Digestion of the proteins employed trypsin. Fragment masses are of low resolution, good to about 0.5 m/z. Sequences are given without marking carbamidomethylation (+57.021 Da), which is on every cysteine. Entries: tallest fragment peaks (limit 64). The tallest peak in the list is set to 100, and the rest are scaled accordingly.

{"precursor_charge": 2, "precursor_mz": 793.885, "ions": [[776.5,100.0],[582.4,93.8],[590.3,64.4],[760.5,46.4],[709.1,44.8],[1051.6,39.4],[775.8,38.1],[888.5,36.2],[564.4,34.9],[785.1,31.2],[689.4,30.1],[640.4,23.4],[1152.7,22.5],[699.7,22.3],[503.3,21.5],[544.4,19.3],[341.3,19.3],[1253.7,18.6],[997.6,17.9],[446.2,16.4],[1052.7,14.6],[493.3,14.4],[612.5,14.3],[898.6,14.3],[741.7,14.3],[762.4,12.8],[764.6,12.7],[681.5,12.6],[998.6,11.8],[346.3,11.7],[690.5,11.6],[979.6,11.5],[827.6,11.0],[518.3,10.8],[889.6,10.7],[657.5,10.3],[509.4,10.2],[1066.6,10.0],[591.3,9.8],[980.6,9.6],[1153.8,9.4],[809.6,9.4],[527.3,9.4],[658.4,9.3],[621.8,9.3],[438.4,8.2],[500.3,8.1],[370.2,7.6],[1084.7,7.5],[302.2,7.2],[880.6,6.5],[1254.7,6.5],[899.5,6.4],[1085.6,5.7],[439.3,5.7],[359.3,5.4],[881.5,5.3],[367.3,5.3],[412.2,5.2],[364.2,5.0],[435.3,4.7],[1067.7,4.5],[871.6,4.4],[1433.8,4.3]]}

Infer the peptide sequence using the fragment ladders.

The precursor at m/z 793.885, charge 2+, has a neutral mass of 1585.755 Da.

In the y series, reading runs from the C-terminus and begins at water plus a proton (19.018):
y2 302.2: +283.2 = perhaps P + W (order unknown)
y3 359.3: +57.1 = G
y4 446.2: +86.9 = S
y5 503.3: +57.1 = G
y6 590.3: +87.0 = S
y7 689.4: +99.1 = V
y8 760.5: +71.1 = A
y9 888.5: +128.0 = K/Q
y10 1051.6: +163.1 = Y
y11 1152.7: +101.1 = T
y12 1253.7: +101.0 = T
Delta mass, final y ion to intact peptide (MH+): 333.1 = perhaps F + W, or M(+15.99) + W (order unknown)

b ladder, read from the N-terminal end, beginning with a proton (1.007):
b? 435.3: +434.3 = an open gap
b? 827.6: +392.3 = an open gap
b? 898.6: +71.0 = A
b? 997.6: +99.0 = V
b? 1084.7: +87.1 = S

From these steps alone: (333.1 Da)TTY(K/Q)AVSGSG(283.2 Da).

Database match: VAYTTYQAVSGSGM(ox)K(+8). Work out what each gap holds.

Gap 333.1 -> VAY (333.169)
Gap 283.2 -> M(ox)K(+8) (283.145)
Its calculated mass is 1585.754 Da, and the precursor gives 1585.755.

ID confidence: 99%
Fragment annotation:
590.3,y6
760.5,y8
709.1,y13^2
1051.6,y10
888.5,y9
785.1,precursor-18^2
689.4,y7
1152.7,y11
503.3,y5
341.3,y3-18
1253.7,y12
997.6,b9
446.2,y4
1052.7,y10+i
898.6,b8
681.5,b6-18
998.6,b9+i
690.5,y7+i
979.6,b9-18
827.6,b7
518.3,b5-18
889.6,y9+i
1066.6,b10-18
591.3,y6+i
1153.8,y11+i
1084.7,b10
302.2,y2
880.6,b8-18
1254.7,y12+i
899.5,b8+i
1085.6,b10+i
359.3,y3
435.3,b4
871.6,y9-17